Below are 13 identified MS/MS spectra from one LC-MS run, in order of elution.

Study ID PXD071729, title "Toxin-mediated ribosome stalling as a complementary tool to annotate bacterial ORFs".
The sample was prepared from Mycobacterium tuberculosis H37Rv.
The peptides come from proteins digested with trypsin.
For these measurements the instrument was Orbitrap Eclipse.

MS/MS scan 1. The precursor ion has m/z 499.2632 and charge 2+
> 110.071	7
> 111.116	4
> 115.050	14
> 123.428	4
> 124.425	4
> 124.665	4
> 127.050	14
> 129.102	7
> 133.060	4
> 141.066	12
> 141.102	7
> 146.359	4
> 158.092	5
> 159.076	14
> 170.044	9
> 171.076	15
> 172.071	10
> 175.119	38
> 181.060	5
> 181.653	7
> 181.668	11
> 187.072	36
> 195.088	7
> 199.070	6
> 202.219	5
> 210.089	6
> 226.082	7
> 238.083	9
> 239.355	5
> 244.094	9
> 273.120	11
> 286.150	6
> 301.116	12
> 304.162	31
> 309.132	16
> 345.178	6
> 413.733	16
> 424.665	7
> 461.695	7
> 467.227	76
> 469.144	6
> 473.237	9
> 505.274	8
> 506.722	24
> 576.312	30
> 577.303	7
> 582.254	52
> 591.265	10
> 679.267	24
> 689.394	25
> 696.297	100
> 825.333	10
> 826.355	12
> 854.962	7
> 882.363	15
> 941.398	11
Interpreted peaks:
m/z 175.119: y1+ +R
m/z 505.274: y5+
m/z 576.312: y6+ +A
m/z 689.394: y7+ +L
m/z 413.733: y8++ +H
m/z 172.071: b2+ +NG
m/z 309.132: b3+ +H
m/z 158.092: y1-NH3+
m/z 110.071: Imm-H
Sequence: NGHLASATAR
Probability correct: 99%
Alternative assignments: none
PTMs: none
Elemental formula: C40H68N16O14
Backbone bonds with an ion: 5 of 9
From protein: Uncharacterized protein (Rv1048c, P96353)
Position in protein: 201-210
Taxon: Mycobacterium tuberculosis
Precursor neutral mass: 996.512 Da
Probable second peptide in the scan: GGGENDYER (2+, m/z 498.71): b2+ 115.050, b4+ 301.116, y2+ 304.162, y3+ 467.227, y4+ 582.254, y5+ 696.297, y6+ 825.333, y7+ 882.363

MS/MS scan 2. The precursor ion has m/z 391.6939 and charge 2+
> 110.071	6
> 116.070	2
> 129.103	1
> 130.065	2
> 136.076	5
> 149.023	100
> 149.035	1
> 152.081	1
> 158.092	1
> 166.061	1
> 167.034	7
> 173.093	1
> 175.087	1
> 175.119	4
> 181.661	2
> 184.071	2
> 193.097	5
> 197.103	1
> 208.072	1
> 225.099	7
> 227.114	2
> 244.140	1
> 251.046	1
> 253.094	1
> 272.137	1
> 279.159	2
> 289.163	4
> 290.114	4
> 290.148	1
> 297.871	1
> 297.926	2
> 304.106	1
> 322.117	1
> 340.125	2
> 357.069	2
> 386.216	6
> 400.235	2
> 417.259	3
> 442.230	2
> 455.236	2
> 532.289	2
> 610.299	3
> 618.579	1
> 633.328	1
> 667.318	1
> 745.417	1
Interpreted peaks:
m/z 116.070: y1+ +P
m/z 173.093: y2+ +G
m/z 244.140: b2+ +SR
m/z 610.299: b6+
m/z 667.318: b7+ +G
m/z 227.114: b2-NH3+
Sequence: SRPPGDGP
Probability correct: 90%
Alternative assignments: none
PTMs: none
Elemental formula: C32H51N11O12
Backbone bonds with an ion: 3 of 7
From protein: DNA-binding transcriptional activator DevR/DosR (devR, P9WMF9)
Position in protein: 210-217
Taxon: Mycobacterium tuberculosis
Precursor neutral mass: 781.373 Da

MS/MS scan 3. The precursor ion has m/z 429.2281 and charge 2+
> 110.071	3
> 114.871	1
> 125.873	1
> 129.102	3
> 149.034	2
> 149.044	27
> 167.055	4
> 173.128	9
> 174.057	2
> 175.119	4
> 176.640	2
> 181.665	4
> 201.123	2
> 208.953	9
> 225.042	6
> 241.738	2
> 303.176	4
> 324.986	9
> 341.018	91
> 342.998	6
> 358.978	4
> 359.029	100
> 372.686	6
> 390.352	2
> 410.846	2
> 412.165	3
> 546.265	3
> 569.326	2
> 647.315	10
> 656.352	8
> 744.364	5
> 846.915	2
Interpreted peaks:
m/z 175.119: y1+ +R
m/z 303.176: y2+ +Q
m/z 546.265: y4+ +NE
m/z 647.315: y5+ +T
m/z 744.364: y6+ +P
m/z 372.686: y6++
Sequence: LPTNEQR
Probability correct: 90%
Alternative assignments: none
PTMs: none
Elemental formula: C35H60N12O13
Backbone bonds with an ion: 5 of 6
From protein: Probable arabinosyltransferase C (embC, P9WNL5)
Position in protein: 871-877
Taxon: Mycobacterium tuberculosis
Precursor neutral mass: 856.442 Da

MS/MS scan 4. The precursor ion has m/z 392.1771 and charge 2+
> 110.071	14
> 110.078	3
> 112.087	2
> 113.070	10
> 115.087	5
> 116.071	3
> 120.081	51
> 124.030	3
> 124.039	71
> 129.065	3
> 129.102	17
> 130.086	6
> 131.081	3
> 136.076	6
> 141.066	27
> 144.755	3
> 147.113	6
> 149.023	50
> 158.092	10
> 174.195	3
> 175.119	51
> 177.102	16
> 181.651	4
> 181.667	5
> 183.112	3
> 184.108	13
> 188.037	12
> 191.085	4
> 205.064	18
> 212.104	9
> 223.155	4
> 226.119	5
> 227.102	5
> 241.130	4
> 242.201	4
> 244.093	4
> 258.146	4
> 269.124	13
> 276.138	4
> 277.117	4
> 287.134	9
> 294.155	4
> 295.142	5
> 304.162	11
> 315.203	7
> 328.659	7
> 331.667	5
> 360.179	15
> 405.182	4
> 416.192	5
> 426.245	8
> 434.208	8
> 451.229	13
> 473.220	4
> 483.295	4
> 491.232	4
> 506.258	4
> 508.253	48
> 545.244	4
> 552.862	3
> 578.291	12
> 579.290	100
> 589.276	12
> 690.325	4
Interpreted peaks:
m/z 175.119: y1+ +R
m/z 304.162: y2+ +E
m/z 451.229: y3+ +F
m/z 508.253: y4+ +G
m/z 579.290: y5+ +A
m/z 205.064: b2+ +GM[Oxidation]
m/z 158.092: y1-NH3+
m/z 287.134: y2-NH3+
m/z 434.208: y3-NH3+
m/z 491.232: y4-NH3+
m/z 141.066: b2-CH4SO+
m/z 212.104: b3-CH4SO+
m/z 269.124: b4-CH4SO+
m/z 416.192: b5-CH4SO+
m/z 360.179: parent-CH4SO++
m/z 129.065: int AG
m/z 277.117: int FE
m/z 112.087: Imm-R-NH3
m/z 120.081: Imm-F
Sequence: GM[Oxidation]AGFER
Probability correct: 99%
Alternative assignments: none
PTMs: oxidation on M2
Elemental formula: C32H50N10O11S
Backbone bonds with an ion: 5 of 6
From protein: Probable acyl-CoA dehydrogenase FadE20 (fadE20, O33229)
Position in protein: 196-202
Taxon: Mycobacterium tuberculosis
Precursor neutral mass: 782.340 Da

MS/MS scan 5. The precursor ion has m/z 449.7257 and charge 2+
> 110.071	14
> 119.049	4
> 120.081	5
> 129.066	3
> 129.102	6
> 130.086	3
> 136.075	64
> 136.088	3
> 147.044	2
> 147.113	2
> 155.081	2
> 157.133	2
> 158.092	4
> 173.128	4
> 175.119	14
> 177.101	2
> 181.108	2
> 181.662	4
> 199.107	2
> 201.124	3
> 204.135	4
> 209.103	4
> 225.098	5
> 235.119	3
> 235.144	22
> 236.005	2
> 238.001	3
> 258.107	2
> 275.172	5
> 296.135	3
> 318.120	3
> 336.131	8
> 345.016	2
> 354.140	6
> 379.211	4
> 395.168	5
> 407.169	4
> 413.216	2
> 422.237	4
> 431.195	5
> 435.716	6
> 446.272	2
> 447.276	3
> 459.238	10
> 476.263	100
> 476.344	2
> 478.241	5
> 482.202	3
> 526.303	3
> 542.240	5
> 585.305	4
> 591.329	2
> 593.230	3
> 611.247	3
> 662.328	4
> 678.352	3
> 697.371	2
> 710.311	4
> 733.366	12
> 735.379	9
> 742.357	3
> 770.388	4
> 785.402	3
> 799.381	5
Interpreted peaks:
m/z 147.113: y1+ +K
m/z 204.135: y2+ +G
m/z 275.172: y3+ +A
m/z 422.237: y4+ +F
m/z 585.305: y5+ +Y
m/z 770.388: y7+ +GQ
m/z 129.066: b2+ +GA
m/z 129.102: y1-H2O+
m/z 130.086: y1-NH3+
m/z 296.135: b4-H2O+
m/z 158.092: a3+
m/z 120.081: Imm-F
m/z 136.075: Imm-Y
Sequence: GAGQYFAGK
Probability correct: 99%
Alternative assignments: none
PTMs: none
Elemental formula: C41H59N11O12
Backbone bonds with an ion: 6 of 8
From protein: Probable short chain alcohol dehydrogenase/reductase (Rv3057c, I6YB11)
Position in protein: 5-13
Taxon: Mycobacterium tuberculosis
Precursor neutral mass: 897.437 Da
Probable second peptide in the scan: YVESHAADPGFR (3+, m/z 450.22): y1+ 175.119, y3+ 379.211, y4+ 476.263, y6+ 662.328, y7+ 733.366

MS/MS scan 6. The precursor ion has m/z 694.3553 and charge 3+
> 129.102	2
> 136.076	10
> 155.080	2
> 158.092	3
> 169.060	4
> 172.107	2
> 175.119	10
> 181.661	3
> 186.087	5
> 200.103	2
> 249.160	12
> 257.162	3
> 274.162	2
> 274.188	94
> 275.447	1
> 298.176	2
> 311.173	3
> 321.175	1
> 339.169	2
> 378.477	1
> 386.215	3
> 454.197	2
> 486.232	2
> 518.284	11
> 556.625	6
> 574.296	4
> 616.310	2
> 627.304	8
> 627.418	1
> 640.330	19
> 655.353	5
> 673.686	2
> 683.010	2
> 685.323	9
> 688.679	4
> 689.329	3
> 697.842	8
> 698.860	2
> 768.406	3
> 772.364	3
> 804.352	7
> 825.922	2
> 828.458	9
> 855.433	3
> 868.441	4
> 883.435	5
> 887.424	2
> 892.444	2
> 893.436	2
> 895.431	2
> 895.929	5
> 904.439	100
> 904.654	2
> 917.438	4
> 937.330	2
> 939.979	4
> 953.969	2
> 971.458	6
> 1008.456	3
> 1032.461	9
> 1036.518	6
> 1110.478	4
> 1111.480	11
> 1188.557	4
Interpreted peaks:
m/z 175.119: y1+ +R
m/z 274.188: y2+ +V
m/z 828.458: y8+
m/z 655.353: y13++
m/z 186.087: b2+ +GQ
m/z 772.364: b7+
m/z 627.304: b12++
m/z 904.439: b18++
m/z 953.969: b19++ +V
m/z 257.162: y2-NH3+
m/z 768.406: y15-NH3++
m/z 825.922: y16-NH3++
m/z 883.435: y17-NH3++
m/z 939.979: y18-NH3++
m/z 169.060: b2-NH3+
m/z 895.431: b18-H2O++
m/z 895.929: b18-NH3++
m/z 158.092: a2+
m/z 688.679: parent-NH3+++
m/z 155.080: int PG
m/z 298.176: int PVT
Sequence: GQLDDSRPGNGRPVTAADVR
Probability correct: 90%
Alternative assignments: none
PTMs: none
Elemental formula: C84H141N31O31
Backbone bonds with an ion: 5 of 19
From protein: Conserved protein (Rv1732c, P71990)
Position in protein: 136-155
Taxon: Mycobacterium tuberculosis
Precursor neutral mass: 2080.044 Da

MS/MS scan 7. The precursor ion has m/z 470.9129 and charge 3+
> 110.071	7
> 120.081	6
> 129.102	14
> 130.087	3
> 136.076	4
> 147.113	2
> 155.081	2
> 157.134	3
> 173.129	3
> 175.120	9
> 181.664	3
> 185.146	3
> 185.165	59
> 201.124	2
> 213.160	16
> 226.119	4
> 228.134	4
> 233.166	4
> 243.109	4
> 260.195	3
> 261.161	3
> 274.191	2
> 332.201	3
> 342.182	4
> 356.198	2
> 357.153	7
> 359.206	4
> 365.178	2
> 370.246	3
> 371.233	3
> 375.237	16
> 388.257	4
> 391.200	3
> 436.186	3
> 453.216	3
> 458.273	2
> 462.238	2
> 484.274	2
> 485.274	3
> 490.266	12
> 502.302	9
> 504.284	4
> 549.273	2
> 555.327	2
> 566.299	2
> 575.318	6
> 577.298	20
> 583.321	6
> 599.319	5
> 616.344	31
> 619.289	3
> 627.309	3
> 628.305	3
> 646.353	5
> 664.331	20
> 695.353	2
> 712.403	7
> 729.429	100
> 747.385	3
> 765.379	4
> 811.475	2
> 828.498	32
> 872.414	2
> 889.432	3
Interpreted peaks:
m/z 175.120: y1+ +R
m/z 274.191: y2+ +V
m/z 375.237: y3+ +T
m/z 490.266: y4+ +D
m/z 577.298: y5+ +S
m/z 664.331: y6+ +S
m/z 765.379: y7+ +T
m/z 391.200: b3+ +DKF
m/z 504.284: b4+ +L
m/z 575.318: b5+ +A
m/z 226.119: b2-H2O+
m/z 332.201: int FLA
m/z 120.081: Imm-F
Sequence: DKFLAATSSDTVR
Probability correct: 99%
Alternative assignments: none
PTMs: none
Elemental formula: C60H99N17O22
Backbone bonds with an ion: 10 of 12
From protein: Putative monooxygenase Rv1533 (Rv1533, O06179)
Position in protein: 262-274
Taxon: Mycobacterium tuberculosis
Precursor neutral mass: 1409.717 Da
Probable second peptide in the scan: IVINNQLK (2+, m/z 471.29): y1+ 147.113, b2+ 213.160, y3+ 388.257, y4+ 502.302, y5+ 616.344, y6+ 729.429, y7+ 828.498

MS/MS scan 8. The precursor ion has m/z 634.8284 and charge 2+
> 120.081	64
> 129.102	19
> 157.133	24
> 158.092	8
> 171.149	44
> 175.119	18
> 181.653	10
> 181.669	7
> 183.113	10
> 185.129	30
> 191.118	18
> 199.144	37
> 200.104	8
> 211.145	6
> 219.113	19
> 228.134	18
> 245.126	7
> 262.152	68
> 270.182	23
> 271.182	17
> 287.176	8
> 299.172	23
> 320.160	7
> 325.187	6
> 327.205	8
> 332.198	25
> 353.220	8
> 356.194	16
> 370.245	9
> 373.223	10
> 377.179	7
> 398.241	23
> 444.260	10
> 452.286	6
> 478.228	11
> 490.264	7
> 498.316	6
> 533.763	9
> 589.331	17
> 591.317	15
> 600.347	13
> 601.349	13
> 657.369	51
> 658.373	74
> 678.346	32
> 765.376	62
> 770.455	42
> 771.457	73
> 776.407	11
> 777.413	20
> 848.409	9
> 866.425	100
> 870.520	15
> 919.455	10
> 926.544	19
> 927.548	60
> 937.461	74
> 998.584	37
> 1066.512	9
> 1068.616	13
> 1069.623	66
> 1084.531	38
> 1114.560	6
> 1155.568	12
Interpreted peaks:
m/z 175.119: y1+ +R
m/z 262.152: y2+ +S
m/z 377.179: y3+ +D
m/z 478.228: y4+ +T
m/z 765.376: y7+ +SSL
m/z 866.425: y8+ +T
m/z 937.461: y9+ +A
m/z 1084.531: y10+ +F
m/z 1155.568: y11+ +A
m/z 185.129: b2+ +LA
m/z 332.198: b3+ +F
m/z 591.317: b6+ +ATS
m/z 678.346: b7+ +S
m/z 158.092: y1-NH3+
m/z 245.126: y2-NH3+
m/z 848.409: y8-H2O+
m/z 919.455: y9-H2O+
m/z 1066.512: y10-H2O+
m/z 533.763: y10-H2O++
m/z 157.133: a2+
m/z 191.118: int AF-CO
m/z 219.113: int AF
m/z 320.160: int FAT
m/z 120.081: Imm-F
Sequence: LAFATSSLTDSR
Probability correct: 99%
Alternative assignments: none
PTMs: none
Elemental formula: C54H89N15O20
Backbone bonds with an ion: 11 of 11
From protein: DNA translocase FtsK (ftsK, P9WNA3)
Position in protein: 665-676
Taxon: Mycobacterium tuberculosis
Precursor neutral mass: 1267.642 Da
Probable second peptide in the scan: VVAAGVLGGVAPTR (2+, m/z 633.88): b2+ 199.144, b3+ 270.182, y3+ 373.223, b5+ 398.241, y4+ 444.260, y6+ 600.347, y7+ 657.369, y8+ 770.455, y10+ 926.544, y12+ 1068.616

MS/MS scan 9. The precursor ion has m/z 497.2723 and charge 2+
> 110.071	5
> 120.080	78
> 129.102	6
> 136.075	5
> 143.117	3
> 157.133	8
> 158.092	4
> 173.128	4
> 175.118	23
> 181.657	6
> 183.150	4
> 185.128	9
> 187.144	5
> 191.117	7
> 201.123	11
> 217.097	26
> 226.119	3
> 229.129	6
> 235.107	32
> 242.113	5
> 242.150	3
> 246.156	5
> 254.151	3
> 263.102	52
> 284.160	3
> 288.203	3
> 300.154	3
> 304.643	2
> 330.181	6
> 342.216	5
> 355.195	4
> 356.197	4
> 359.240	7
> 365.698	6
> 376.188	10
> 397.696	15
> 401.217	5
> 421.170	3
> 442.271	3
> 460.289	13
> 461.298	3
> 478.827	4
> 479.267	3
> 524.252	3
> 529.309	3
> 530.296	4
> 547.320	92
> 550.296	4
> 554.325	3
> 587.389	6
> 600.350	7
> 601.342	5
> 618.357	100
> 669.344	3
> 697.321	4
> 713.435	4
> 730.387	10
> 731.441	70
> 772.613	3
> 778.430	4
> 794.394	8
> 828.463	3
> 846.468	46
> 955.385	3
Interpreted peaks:
m/z 175.118: y1+ +R
m/z 246.156: y2+ +A
m/z 359.240: y3+ +L
m/z 460.289: y4+ +T
m/z 547.320: y5+ +S
m/z 618.357: y6+ +A
m/z 731.441: y7+ +L
m/z 846.468: y8+ +D
m/z 263.102: b2+ +FD
m/z 376.188: b3+ +L
m/z 158.092: y1-NH3+
m/z 229.129: y2-NH3+
m/z 342.216: y3-NH3+
m/z 529.309: y5-H2O+
m/z 530.296: y5-NH3+
m/z 600.350: y6-H2O+
m/z 713.435: y7-H2O+
m/z 828.463: y8-H2O+
m/z 235.107: a2+
m/z 157.133: int LA-CO
m/z 185.128: int LA
m/z 300.154: int DLA
m/z 120.080: Imm-F
Sequence: FDLASTLAR
Probability correct: 99%
Alternative assignments: none
PTMs: none
Elemental formula: C44H72N12O14
Backbone bonds with an ion: 8 of 8
From protein: Glycogen operon protein GlgX homolog (glgX, P9WQ25)
Position in protein: 361-369
Taxon: Mycobacterium tuberculosis
Precursor neutral mass: 992.530 Da

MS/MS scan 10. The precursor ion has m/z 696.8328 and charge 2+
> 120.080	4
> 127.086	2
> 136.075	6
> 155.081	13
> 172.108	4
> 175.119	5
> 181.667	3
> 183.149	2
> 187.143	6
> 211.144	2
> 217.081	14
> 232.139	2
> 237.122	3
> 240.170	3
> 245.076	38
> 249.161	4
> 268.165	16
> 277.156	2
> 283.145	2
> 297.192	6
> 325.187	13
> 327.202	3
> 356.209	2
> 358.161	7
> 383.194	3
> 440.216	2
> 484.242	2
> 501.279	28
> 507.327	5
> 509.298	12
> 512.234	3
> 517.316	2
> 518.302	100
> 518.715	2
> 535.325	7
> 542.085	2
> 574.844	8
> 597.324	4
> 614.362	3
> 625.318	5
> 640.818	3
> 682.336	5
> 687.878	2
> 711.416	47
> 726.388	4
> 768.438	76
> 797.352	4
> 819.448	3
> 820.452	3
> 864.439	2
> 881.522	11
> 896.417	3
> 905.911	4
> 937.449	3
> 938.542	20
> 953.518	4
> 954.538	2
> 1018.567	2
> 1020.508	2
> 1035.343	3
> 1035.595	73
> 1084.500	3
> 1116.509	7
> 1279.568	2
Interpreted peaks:
m/z 175.119: y1+ +R
m/z 682.336: y5+
m/z 797.352: y6+ +D
m/z 896.417: y7+ +V
m/z 1116.509: y9+ +GY
m/z 1279.568: y10+ +Y
m/z 277.156: b2+ +IY
m/z 249.161: a2+
m/z 136.075: Imm-Y
Sequence: IYGYVDASYWR
Probability correct: 90%
Alternative assignments: none
PTMs: none
Elemental formula: C67H89N15O18
Backbone bonds with an ion: 6 of 10
From protein: Mannose-1-phosphate guanylyltransferase (manB, L7N6A5)
Position in protein: 211-221
Taxon: Mycobacterium tuberculosis
Precursor neutral mass: 1391.651 Da
Probable second peptide in the scan: DELPGLGPLPATGR (2+, m/z 696.88): y2+ 232.139, b2+ 245.076, b3+ 358.161, y5+ 501.279, b5+ 512.234, y6+ 614.362, b6+ 625.318, y7+ 711.416, y8+ 768.438, y9+ 881.522, y10+ 938.542, y11+ 1035.595

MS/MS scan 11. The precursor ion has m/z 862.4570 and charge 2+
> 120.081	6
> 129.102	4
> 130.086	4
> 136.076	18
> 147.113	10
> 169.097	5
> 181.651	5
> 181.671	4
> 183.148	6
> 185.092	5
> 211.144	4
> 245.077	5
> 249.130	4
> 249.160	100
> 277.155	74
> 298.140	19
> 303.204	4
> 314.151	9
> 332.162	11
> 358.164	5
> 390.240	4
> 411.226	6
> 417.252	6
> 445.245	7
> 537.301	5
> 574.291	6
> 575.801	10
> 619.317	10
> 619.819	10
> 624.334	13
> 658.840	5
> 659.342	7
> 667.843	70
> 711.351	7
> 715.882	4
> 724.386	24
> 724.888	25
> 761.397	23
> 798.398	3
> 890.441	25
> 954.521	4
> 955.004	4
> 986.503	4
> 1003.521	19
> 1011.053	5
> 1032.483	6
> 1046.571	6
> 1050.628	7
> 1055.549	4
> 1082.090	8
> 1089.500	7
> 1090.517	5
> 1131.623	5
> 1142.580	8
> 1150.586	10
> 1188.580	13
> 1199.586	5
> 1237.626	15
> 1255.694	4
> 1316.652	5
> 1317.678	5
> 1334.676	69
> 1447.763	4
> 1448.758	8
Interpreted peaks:
m/z 147.113: y1+ +K
m/z 303.204: y3+ +GV
m/z 537.301: y5+ +SF
m/z 624.334: y6+ +S
m/z 761.397: y7+ +H
m/z 890.441: y8+ +E
m/z 1003.521: y9+ +I
m/z 1150.586: y10+ +F
m/z 575.801: y10++
m/z 1237.626: y11+ +S
m/z 619.317: y11++
m/z 1334.676: y12+ +P
m/z 667.843: y12++
m/z 1447.763: y13+ +L
m/z 724.386: y13++
m/z 277.155: b2+ +YI
m/z 390.240: b3+ +L
m/z 129.102: y1-H2O+
m/z 130.086: y1-NH3+
m/z 986.503: y9-NH3+
m/z 1316.652: y12-H2O+
m/z 658.840: y12-H2O++
m/z 249.160: a2+
m/z 183.148: int LP-CO
m/z 185.092: int PS
m/z 211.144: int LP
m/z 314.151: int PSF-H2O
m/z 332.162: int PSF
m/z 445.245: int LPSF
m/z 574.291: int PSFIE
m/z 711.351: int PSFIEH
m/z 120.081: Imm-F
m/z 136.076: Imm-Y
m/z 619.819: y11++ isotope
m/z 659.342: y12-H2O++ isotope
m/z 724.888: y13++ isotope
Sequence: YILPSFIEHSSFGVK
Probability correct: 99%
Alternative assignments: none
PTMs: none
Elemental formula: C83H122N18O22
Backbone bonds with an ion: 11 of 14
From protein: ATP-dependent Clp protease proteolytic subunit 2 (clpP2, P9WPC3)
Position in protein: 14-28
Taxon: Mycobacterium tuberculosis
Precursor neutral mass: 1722.899 Da

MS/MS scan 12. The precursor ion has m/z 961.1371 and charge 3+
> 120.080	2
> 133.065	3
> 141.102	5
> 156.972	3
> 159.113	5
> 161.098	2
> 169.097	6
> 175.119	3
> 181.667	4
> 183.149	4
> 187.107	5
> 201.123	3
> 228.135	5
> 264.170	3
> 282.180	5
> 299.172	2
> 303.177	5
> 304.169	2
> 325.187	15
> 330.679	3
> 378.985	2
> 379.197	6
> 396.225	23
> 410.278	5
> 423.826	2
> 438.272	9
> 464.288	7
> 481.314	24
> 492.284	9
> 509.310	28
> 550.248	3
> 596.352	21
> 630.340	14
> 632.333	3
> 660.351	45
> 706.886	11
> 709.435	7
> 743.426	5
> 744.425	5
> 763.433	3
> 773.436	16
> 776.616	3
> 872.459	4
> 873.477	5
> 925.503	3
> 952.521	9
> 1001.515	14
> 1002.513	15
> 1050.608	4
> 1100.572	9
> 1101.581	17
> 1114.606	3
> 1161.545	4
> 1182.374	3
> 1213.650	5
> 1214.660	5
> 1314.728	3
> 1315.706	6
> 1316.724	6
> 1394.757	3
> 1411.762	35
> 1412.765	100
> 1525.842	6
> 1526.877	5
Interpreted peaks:
m/z 175.119: y1+ +R
m/z 303.177: y2+ +Q
m/z 660.351: y5+ +PLM[Oxidation]
m/z 330.679: y5++
m/z 773.436: y6+ +L
m/z 1114.606: y9+ +NNL
m/z 187.107: b2+ +SV
m/z 550.248: b5+ +FDT
m/z 596.352: y5-CH4SO+
m/z 709.435: y6-CH4SO+
m/z 1050.608: y9-CH4SO+
m/z 169.097: b2-H2O+
m/z 159.113: a2+
m/z 120.080: Imm-F
Sequence: SVFDTLDGIDVM[Oxidation]TEDINNLLPLM[Oxidation]QR
Probability correct: 90%
Alternative assignments: none
PTMs: oxidation on M12 and oxidation on M23
Elemental formula: C123H201N31O44S2
Backbone bonds with an ion: 7 of 24
From protein: Siderophore exporter MmpL5 (mmpL5, P9WJV1)
Position in protein: 602-626
Taxon: Mycobacterium tuberculosis
Precursor neutral mass: 2880.389 Da
Probable second peptide in the scan: APLNLPTLVEELPMVQR (2+, m/z 960.54): b3+ 282.180, b4+ 396.225, b5+ 509.310, y5+ 630.340, y6+ 743.426, y8+ 1001.515, y9+ 1100.572, y12+ 1411.762

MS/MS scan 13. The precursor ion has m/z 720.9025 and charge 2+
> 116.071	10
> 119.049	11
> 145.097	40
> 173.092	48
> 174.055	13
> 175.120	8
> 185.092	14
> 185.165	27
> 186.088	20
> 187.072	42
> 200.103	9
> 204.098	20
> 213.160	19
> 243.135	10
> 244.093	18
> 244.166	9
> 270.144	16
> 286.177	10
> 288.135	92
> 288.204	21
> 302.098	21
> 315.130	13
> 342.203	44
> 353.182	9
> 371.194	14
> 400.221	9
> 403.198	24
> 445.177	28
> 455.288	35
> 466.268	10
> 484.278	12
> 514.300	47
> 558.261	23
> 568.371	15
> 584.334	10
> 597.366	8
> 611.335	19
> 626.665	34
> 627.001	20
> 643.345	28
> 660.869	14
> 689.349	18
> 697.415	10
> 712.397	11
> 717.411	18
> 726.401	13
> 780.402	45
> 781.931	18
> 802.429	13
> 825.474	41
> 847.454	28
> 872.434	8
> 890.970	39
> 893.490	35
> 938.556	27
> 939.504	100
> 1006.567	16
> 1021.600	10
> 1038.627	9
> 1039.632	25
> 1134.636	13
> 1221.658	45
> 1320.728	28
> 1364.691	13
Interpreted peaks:
m/z 204.098: y2+ +QG
m/z 213.160: b2+ +IV
m/z 342.203: b3+ +E
m/z 455.288: b4+ +L
m/z 568.371: b5+ +I
m/z 697.415: b6+ +E
m/z 825.474: b7+ +Q
m/z 938.556: b8+ +L
m/z 186.088: y2-H2O+
m/z 187.072: y2-NH3+
m/z 302.098: y3-NH3+
m/z 185.165: a2+
m/z 315.130: int ADQ
m/z 353.182: int IEQ-H2O
m/z 371.194: int IEQ
m/z 484.278: int LIEQ
Sequence: IVELIEQLIADQG
Probability correct: 99%
Alternative assignments: none
PTMs: none
Elemental formula: C64H109N15O22
Backbone bonds with an ion: 8 of 12
From protein: Conserved protein (Rv2548A, I6XEK2)
Position in protein: 112-124
Taxon: Mycobacterium tuberculosis
Precursor neutral mass: 1439.790 Da
Probable second peptide in the scan: TALPSMEIVSQLLHEPELR (3+, m/z 721.72): b2+ 173.092, y1+ 175.120, b3+ 286.177, y2+ 288.204, y4+ 514.300, y5+ 643.345, y6+ 780.402, y7+ 893.490, y8+ 1006.567, y9+ 1134.636, y10+ 1221.658, y11+ 1320.728